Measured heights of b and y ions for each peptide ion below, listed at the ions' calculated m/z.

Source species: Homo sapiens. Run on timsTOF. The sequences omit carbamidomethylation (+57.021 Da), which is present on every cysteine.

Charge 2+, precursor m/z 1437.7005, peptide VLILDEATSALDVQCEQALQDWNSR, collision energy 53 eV
376.1939 650 y3
554.3548 330 b5
562.2732 534 y4
677.3002 999 y5
754.4345 699 b7
805.3588 456 y6
855.4822 427 b8
918.4428 524 y7
989.4799 921 y8
1013.5513 407 b10
1117.5385 466 y9
1126.6354 378 b11
1241.6624 834 b12
1406.6117 553 y11
1468.7893 960 b14
1534.6703 446 y12

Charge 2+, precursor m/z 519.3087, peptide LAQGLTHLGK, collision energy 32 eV
204.1343 77 y2
313.1870 61 b3
317.2183 178 y3
370.2085 49 b4
454.2773 303 y4
483.2926 44 b5
555.3250 250 y5
584.3402 31 b6
668.4090 126 y6
721.3992 127 b7
725.4305 999 y7
834.4832 59 b8
853.4890 322 y8
891.5047 27 b9
924.5261 284 y9

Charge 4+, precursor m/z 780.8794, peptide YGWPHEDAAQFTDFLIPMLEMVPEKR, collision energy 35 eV
407.1714 298 b3
432.2565 661 y3
478.6985 999 b8 2+
529.3093 288 y4
578.2463 552 b10 2+
615.3227 736 y10 2+
628.3777 373 y5
641.2831 278 b5
651.7805 532 b11 2+
671.8647 388 y11 2+
728.4067 591 y12 2+
759.4182 194 y6
759.8179 393 b13 2+
770.3256 313 b6
801.9409 452 y13 2+
833.3521 259 b14 2+
859.4544 601 y14 2+
888.4608 229 y7
909.9783 343 y15 2+
956.3897 229 b8
983.5125 259 y16 2+
1027.4269 308 b9
1132.5853 209 y9
1155.4854 298 b10
1229.6381 676 y10
1342.7222 328 y11

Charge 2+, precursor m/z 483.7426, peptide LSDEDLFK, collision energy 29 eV
294.1812 125 y2
316.1503 79 b3
407.2653 274 y3
445.1929 276 b4
522.2922 166 y4
560.2198 297 b5
651.3348 351 y5
673.3039 91 b6
766.3618 652 y6
820.3723 106 b7
853.3938 999 y7

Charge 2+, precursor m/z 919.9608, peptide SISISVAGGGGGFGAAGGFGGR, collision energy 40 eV
288.1554 999 b3
493.2518 852 y5
550.2732 745 y6
658.3770 614 b7
692.3475 303 y8
749.3689 524 y9
829.4414 500 b10
886.4629 213 b11
953.4588 360 y11
1010.4803 450 y12
1067.5017 876 y13
1124.5232 369 y14
1181.5447 557 y15
1252.5818 377 y16
1289.6484 410 b16
1438.6823 270 y18

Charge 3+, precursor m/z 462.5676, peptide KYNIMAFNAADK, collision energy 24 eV
333.1663 999 y6 2+
404.2140 329 y4
518.2569 594 y5
519.2925 405 b4
650.3331 582 b5
665.3253 278 y6
721.3702 487 b6
736.3624 550 y7
867.4029 436 y8
982.4815 329 b8

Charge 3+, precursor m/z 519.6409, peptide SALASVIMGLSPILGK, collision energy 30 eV
272.1605 714 b3
317.2183 504 y3
430.2296 504 b5
430.3024 722 y4
527.3552 756 y5
529.2980 999 b6
564.3465 344 y11 2+
614.3872 756 y6
642.3821 479 b7
727.4713 445 y7
784.4927 898 y8
915.5332 437 y9
1028.6173 336 y10

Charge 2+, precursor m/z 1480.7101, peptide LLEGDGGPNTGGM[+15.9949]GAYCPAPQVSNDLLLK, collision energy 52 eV
642.3093 999 b7
802.4669 586 y7
954.4527 643 b10
1126.6466 379 y10
1197.6837 436 y11
1294.7366 528 y12

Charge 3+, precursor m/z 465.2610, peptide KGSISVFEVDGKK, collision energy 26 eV
338.1872 350 y6 2+
424.7292 999 b8 2+
447.2562 312 y4
473.2718 824 b5
546.3246 368 y5
572.3402 262 b6
675.3672 350 y6
719.4086 631 b7
822.4356 456 y7
848.4512 187 b8
1008.5360 194 y9

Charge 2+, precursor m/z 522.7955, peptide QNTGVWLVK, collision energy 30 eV
246.1812 174 y2
344.1565 125 b3
359.2653 309 y3
401.1779 167 b4
545.3446 999 y4
644.4130 102 y5
701.4344 241 y6
802.4822 190 y7
916.5251 207 y8

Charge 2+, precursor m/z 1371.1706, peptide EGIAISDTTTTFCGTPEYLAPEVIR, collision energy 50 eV
613.3668 548 y5
684.4039 578 y6
686.3356 999 b7
797.4880 441 y7
888.4309 656 b9
960.5513 362 y8
1186.6466 490 y10
1344.7158 676 y12
1555.6945 431 b15

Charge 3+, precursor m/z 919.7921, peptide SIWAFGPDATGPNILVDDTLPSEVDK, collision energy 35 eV
262.1397 384 y2
361.2082 442 y3
387.2027 562 b3
458.2398 421 b4
577.2828 752 y5
605.3082 520 b5
609.2985 999 y11 2+
662.3297 500 b6
674.3356 500 y6
787.4196 337 y7
827.9304 505 y15 2+
856.4411 473 y16 2+
874.4094 189 b8
888.4673 662 y8
945.4465 494 b9
999.9969 620 y19 2+
1003.4942 337 y9
1046.4941 294 b10
1048.5233 463 y20 2+
1077.0341 358 y21 2+
1103.5156 294 b11
1118.5211 768 y10
1150.5682 647 y22 2+
1186.0868 442 y23 2+
1200.5684 273 b12
1217.5896 226 y11
1279.1265 715 y24 2+
1314.6113 221 b13
1330.6737 683 y12
1427.6954 463 b14
1540.7794 163 b15

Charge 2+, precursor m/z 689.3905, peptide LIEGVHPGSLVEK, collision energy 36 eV
276.1554 243 y2
356.2180 214 b3
375.2238 341 y3
413.2395 236 b4
488.3079 367 y4
512.3079 578 b5
575.3399 483 y5
632.3614 592 y6
649.3668 174 b6
729.4141 999 y7
746.4196 178 b7
866.4730 603 y8
890.4730 294 b9
965.5414 124 y9
1003.5571 280 b10
1022.5629 233 y10
1102.6255 153 b11
1151.6055 116 y11
1231.6681 323 b12
1264.6896 211 y12